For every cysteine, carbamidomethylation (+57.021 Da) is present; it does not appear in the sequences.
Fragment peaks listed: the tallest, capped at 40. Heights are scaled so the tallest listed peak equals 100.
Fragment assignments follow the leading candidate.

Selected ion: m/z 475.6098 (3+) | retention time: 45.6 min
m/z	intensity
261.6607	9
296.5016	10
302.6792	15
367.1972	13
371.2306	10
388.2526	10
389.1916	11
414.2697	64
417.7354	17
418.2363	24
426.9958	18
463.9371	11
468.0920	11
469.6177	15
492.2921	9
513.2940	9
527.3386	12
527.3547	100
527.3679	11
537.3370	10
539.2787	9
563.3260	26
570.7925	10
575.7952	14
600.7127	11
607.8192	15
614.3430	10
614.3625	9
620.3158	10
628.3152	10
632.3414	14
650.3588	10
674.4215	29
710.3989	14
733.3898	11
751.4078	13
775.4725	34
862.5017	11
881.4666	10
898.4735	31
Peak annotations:
- 414.2697: y4
- 527.3547: y5 +I
- 674.4215: y6 +F
- 775.4725: y7 +T
- 862.5017: y8 +S
- 492.2921: b4
- 563.3260: b5 +A
- 650.3588: b6 +S
- 751.4078: b7 +T
- 898.4735: b8 +F
- 733.3898: b7-H2O
- 367.1972: b7-H2O^2+
Proposed peptides: {"IHLQASTFIGPLK": "almost certain, 99%"}
Formula: C67H109N17O17
Calculated mass: 1423.8187 Da
Mass error: -7.8 ppm
Share of listed intensity explained: 51%
Bond coverage: 6 of 12
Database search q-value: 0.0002
From protein: Uncharacterized protein (NEF87_002840, A0ABY6HSR7)
Location: 682-694

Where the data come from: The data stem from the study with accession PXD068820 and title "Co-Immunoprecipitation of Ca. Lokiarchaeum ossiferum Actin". The sample under study is from Candidatus Lokiarchaeum ossiferum. Proteins were proteolysed with trypsin. Spectra were acquired on timsTOF HT.